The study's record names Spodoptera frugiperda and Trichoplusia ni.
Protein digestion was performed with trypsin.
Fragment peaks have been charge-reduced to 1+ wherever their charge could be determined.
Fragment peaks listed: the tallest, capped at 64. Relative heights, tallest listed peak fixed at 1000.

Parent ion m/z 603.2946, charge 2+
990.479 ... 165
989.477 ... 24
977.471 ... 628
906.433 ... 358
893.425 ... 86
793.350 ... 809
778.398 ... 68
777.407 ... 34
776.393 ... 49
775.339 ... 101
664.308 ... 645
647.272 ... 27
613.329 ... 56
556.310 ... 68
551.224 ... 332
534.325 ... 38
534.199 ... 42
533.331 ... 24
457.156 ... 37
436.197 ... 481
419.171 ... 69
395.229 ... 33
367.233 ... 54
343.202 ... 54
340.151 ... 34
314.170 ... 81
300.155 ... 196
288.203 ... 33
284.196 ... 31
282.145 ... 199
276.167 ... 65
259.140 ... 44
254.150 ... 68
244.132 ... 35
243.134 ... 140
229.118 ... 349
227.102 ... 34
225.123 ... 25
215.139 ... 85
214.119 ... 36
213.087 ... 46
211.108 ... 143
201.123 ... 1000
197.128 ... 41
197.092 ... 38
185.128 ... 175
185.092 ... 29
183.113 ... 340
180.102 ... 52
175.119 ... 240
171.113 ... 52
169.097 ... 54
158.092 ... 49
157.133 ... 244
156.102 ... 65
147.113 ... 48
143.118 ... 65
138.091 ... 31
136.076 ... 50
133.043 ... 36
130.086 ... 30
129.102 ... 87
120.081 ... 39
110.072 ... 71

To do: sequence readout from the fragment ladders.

The precursor ion (m/z 603.2946, charge 2+) has a neutral mass of 1204.575 Da.

y ladder, read from the C-terminal end, beginning with water plus a proton (19.018):
y1 175.119: +156.101 = R
y2 276.167: +101.048 = T
y3 436.197: +160.030 = C(+57.02)
y4 551.224: +115.027 = D
y5 664.308: +113.084 = L/I
y6 793.350: +129.042 = E
y7 906.433: +113.083 = L/I
y8 977.471: +71.038 = A
Final y -> MH+: 228.11 = tentatively D + L/I, or E + V, or M + P, order unknown

b series, N-terminal residue first, counted from a proton (1.007):
b2 229.118: +228.111 = tentatively D + L/I, or E + V, or M + P, order unknown
b3 300.155: +71.037 = A

The steps fix <228.111>ALELDC[Carbamidomethyl]TR, where a mass stands for residues that they leave open. L is written for L/I.

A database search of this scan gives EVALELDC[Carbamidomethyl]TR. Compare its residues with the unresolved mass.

EV weighs 228.111, for the gap of 228.111.
Its calculated mass is 1204.576 Da, and the precursor gives 1204.575.

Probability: 99%
Assigned peaks: 133.043 = C(cam) immonium, 143.118 = int(VA-CO), 157.133 = int(AL-CO), 158.092 = y1-NH3, 171.113 = int(VA), 175.119 = y1, 185.128 = int(AL), 201.123 = a2, 211.108 = b2-H2O, 215.139 = int(LE-CO), 225.123 = int(LE-H2O), 229.118 = b2, 243.134 = int(LE), 259.140 = y2-NH3, 276.167 = y2, 282.145 = b3-H2O, 284.196 = int(VAL), 300.155 = b3, 314.170 = int(ALE), 395.229 = b4-H2O, 419.171 = y3-NH3, 436.197 = y3, 534.199 = y4-NH3, 551.224 = y4, 664.308 = y5, 775.339 = y6-H2O, 793.350 = y6, 906.433 = y7, 977.471 = y8